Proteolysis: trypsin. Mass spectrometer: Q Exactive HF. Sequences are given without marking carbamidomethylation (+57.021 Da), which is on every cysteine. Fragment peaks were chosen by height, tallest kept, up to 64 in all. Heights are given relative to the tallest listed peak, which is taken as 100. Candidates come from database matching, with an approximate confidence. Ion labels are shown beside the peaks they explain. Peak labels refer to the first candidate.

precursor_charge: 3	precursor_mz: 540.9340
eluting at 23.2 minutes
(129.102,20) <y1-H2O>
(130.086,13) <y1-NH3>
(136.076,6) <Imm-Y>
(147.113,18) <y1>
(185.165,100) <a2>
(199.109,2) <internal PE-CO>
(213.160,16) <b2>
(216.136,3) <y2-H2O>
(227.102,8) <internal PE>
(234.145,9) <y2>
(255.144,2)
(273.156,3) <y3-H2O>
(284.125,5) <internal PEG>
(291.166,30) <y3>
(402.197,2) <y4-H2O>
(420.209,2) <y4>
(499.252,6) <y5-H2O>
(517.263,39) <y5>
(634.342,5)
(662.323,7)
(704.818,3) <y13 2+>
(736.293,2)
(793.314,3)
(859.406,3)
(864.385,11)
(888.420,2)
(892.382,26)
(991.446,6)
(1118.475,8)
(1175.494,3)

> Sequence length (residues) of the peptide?
Its length is 15 residues.

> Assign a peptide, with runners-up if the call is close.
#1 LVDDYRGEGVPEGSK (0.99)

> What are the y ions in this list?
y1, y2, y3, y4, y5 and y13.